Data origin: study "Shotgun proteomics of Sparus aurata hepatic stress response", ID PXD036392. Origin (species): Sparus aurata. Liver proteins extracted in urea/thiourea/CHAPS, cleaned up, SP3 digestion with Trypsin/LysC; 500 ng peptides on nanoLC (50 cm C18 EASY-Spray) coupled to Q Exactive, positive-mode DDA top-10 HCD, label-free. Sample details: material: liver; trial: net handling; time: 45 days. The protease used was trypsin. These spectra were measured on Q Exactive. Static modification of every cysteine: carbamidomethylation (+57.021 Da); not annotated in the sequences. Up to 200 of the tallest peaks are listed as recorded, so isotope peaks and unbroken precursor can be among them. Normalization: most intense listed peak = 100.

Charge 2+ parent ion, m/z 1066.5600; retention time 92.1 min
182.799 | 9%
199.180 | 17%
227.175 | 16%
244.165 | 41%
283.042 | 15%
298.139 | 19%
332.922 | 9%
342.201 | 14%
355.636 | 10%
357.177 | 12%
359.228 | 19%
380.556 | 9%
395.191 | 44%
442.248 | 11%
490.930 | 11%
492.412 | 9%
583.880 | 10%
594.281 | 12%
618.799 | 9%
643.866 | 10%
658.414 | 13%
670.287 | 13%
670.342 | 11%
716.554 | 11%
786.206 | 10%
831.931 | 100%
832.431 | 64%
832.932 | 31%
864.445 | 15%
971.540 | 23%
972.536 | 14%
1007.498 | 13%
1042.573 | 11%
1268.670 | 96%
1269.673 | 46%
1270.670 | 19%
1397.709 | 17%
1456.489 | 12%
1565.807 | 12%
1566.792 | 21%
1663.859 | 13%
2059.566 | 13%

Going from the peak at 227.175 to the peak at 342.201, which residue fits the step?
The spacing comes out at 115.026. That corresponds to aspartate (D), residue mass 115.027.

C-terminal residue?
Lysine, symbol K.

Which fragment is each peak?
mz,ion
244.165,y2
658.414,y6
971.540,y9
1042.573,y10
1268.670,y12
1397.709,y13
1565.807,y15
831.931,y16^2
227.175,b2
342.201,b3
864.445,b8
199.180,a2
298.139,int PAE
357.177,int LDQ
395.191,int PPAE
832.431,y16^2 isotope
832.932,y16^2 2nd isotope
972.536,y9 isotope
1269.673,y12 isotope
1270.670,y12 2nd isotope

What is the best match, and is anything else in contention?
LLDQPPAEPEAPTDVTTLPK
ID confidence: near certain

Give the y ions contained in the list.
y2, y6, y9, y10, y12, y13, y15 and y16.

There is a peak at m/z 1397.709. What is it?
Ion y13 is the peak at m/z 1397.709: the last 13 residues (EPEAPTDVTTLPK), charge 1+.

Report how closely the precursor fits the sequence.
Theoretical m/z 1066.5597; mass error +0.3 ppm.

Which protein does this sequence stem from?
Thymopoietin b (TMPO, A0A671VAU6), residues 131 to 150.